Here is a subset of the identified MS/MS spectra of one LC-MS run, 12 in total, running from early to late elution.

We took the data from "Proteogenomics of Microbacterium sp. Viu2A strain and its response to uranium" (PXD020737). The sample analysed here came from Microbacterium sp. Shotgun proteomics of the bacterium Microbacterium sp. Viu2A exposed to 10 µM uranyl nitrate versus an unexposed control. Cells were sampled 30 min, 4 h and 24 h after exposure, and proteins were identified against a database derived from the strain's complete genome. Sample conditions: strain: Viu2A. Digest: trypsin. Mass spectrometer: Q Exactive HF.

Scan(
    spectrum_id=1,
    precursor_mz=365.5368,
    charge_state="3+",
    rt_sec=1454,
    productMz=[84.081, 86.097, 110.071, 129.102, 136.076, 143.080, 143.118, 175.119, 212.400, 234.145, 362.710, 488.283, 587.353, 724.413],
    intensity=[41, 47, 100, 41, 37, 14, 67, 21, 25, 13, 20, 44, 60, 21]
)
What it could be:
#1 VAAEHVEIAR (prob. 90%)
Theoretical neutral mass: 1093.5880 Da
Peak annotations: 175.119 y1 | 488.283 y4 | 587.353 y5 | 724.413 y6 | 362.710 y6++ | 143.118 a2 | 143.080 int. AA | 86.097 imm L/I | 110.071 imm H

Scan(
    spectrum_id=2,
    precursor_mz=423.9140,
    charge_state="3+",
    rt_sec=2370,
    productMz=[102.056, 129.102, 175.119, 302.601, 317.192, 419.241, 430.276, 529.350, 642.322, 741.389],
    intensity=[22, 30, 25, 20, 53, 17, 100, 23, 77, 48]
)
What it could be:
#1 VRAGEEVVLAAR (prob. 90%)
Theoretical neutral mass: 1268.7201 Da
Peak annotations: 175.119 y1 | 317.192 y3 | 430.276 y4 | 529.350 y5 | 642.322 b6 | 741.389 b7 | 102.056 imm E

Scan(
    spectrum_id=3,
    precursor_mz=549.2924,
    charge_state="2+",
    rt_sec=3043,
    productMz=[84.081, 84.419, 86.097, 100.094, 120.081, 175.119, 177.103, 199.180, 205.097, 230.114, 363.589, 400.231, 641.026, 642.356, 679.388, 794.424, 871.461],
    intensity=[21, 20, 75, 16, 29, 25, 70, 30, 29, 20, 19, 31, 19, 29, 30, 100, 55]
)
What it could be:
#1 GFVDSAFAKR (prob. 90%)
Theoretical neutral mass: 1096.5665 Da
Peak annotations: 175.119 y1 | 679.388 y6 | 794.424 y7 | 205.097 b2 | 177.103 a2 | 84.081 imm K-NH3 | 120.081 imm F

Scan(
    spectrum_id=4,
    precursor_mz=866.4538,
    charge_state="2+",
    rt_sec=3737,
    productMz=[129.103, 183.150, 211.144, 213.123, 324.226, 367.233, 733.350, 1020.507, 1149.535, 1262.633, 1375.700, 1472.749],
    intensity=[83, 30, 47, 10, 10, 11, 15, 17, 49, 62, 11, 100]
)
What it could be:
#1 MKPIIESTVGIRGTDD (prob. 90%)
Theoretical neutral mass: 1730.8873 Da
Peak annotations: 733.350 y7 | 1020.507 y10 | 1149.535 y11 | 1262.633 y12 | 1375.700 y13 | 1472.749 y14 | 183.150 int. PI-CO | 211.144 int. PI | 324.226 int. PII

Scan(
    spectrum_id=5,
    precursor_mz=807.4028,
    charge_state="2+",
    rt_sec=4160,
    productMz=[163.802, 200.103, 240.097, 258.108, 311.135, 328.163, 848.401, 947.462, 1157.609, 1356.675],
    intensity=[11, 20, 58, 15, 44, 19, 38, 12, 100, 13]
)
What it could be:
#1 EQAQPLVDEVTDAAK (prob. 90%)
Theoretical neutral mass: 1612.7944 Da
Peak annotations: 848.401 y8 | 947.462 y9 | 1157.609 y11 | 1356.675 y13 | 258.108 b2 | 240.097 b2-H2O | 311.135 b3-H2O | 200.103 int. QA | 328.163 int. QAQ

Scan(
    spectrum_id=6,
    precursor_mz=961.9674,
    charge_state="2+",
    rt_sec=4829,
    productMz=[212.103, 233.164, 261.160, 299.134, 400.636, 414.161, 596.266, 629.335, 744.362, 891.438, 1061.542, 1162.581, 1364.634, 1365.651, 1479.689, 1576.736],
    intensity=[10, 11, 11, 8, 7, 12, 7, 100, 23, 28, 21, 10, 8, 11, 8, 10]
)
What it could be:
#1 FLSPNSDTVAFDPAQASR (prob. 90%)
Theoretical neutral mass: 1921.9170 Da
Peak annotations: 629.335 y6 | 744.362 y7 | 891.438 y8 | 1061.542 y10 | 1162.581 y11 | 1364.634 y13 | 261.160 b2 | 233.164 a2 | 212.103 int. PN | 299.134 int. SPN | 414.161 int. PNSD

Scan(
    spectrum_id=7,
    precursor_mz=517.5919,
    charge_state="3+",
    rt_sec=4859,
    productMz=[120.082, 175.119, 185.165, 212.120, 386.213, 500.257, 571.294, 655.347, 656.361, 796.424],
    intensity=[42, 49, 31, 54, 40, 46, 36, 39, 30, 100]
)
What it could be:
#1 VLDYFAEAAANGPGR (prob. 90%)
Theoretical neutral mass: 1549.7525 Da
Peak annotations: 175.119 y1 | 386.213 y4 | 500.257 y5 | 571.294 y6 | 185.165 a2 | 120.082 imm F

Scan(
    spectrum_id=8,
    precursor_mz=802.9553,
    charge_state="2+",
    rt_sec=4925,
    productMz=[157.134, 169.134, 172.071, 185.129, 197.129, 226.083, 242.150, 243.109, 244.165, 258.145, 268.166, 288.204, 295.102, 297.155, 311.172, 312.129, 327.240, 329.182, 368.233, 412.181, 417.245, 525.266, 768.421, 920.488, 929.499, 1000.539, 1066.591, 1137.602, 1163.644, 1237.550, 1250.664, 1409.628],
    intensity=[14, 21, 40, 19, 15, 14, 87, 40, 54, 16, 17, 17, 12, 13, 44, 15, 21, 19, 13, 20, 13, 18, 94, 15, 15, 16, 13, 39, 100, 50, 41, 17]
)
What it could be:
#1 IAGLSPANIPDAQIPK (prob. 90%)
Theoretical neutral mass: 1603.8934 Da
Peak annotations: 244.165 y2 | 768.421 y7 | 1066.591 y10 | 1163.644 y11 | 1250.664 y12 | 185.129 b2 | 242.150 b3 | 157.134 a2 | 258.145 int. GLS | 329.182 int. AGLS | 412.181 int. PDAQ | 525.266 int. PDAQI
Likely also present: NGASVVVNDLNADHANAVVEEIR, charge 3, m/z 802.74; its peaks: 172.071 b2 | 243.109 b3 | 288.204 y2 | 417.245 y3 | 929.499 y8 | 1000.539 y9 | 1137.602 y10

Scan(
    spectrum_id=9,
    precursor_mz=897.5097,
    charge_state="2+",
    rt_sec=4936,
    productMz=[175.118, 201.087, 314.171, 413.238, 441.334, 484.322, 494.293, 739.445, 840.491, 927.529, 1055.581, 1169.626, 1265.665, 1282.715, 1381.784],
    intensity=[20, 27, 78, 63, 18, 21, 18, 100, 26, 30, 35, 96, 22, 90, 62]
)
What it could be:
#1 EAIVVLNQSTPGTPLVR (prob. 99%)
Theoretical neutral mass: 1793.0047 Da
Peak annotations: 175.118 y1 | 484.322 y4 | 840.491 y8 | 927.529 y9 | 1169.626 y11 | 1282.715 y12 | 1381.784 y13 | 201.087 b2 | 314.171 b3 | 413.238 b4 | 739.445 b7 | 1055.581 b10 | 1265.665 y12-NH3 | 494.293 b5-H2O

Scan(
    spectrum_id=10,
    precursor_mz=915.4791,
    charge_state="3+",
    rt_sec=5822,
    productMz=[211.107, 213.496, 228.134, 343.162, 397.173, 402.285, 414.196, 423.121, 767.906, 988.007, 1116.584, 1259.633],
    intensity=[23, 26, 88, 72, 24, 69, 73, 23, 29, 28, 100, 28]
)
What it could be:
#1 VQDAVGSINVLDPTSELGRFEDKVR (prob. 90%)
Theoretical neutral mass: 2743.4141 Da
Peak annotations: 402.285 y3 | 988.007 y17++ | 1116.584 y20++ | 228.134 b2 | 343.162 b3 | 414.196 b4 | 211.107 b2-NH3 | 397.173 b4-NH3

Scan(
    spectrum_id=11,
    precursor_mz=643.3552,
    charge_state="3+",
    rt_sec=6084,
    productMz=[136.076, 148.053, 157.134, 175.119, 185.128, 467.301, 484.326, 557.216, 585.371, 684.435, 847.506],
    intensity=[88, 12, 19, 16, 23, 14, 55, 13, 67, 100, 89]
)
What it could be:
#1 LALPTENDNLYVTPLVR (prob. 90%)
Theoretical neutral mass: 1927.0415 Da
Peak annotations: 175.119 y1 | 484.326 y4 | 585.371 y5 | 684.435 y6 | 847.506 y7 | 185.128 b2 | 467.301 y4-NH3 | 157.134 a2 | 557.216 int. PTEND | 136.076 imm Y

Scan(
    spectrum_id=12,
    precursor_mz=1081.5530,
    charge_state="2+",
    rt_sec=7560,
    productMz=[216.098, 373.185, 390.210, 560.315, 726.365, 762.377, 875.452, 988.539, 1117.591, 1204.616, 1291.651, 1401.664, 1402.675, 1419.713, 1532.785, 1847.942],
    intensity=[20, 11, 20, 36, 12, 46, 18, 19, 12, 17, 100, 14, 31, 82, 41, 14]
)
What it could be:
#1 NTVSDLLQSSEIISDAVSAGR (prob. 99%)
Theoretical neutral mass: 2161.0863 Da
Peak annotations: 390.210 y4 | 560.315 y6 | 762.377 y8 | 875.452 y9 | 988.539 y10 | 1117.591 y11 | 1204.616 y12 | 1291.651 y13 | 1419.713 y14 | 1532.785 y15 | 1847.942 y18 | 216.098 b2 | 373.185 y4-NH3 | 1402.675 y14-NH3 | 726.365 b7-NH3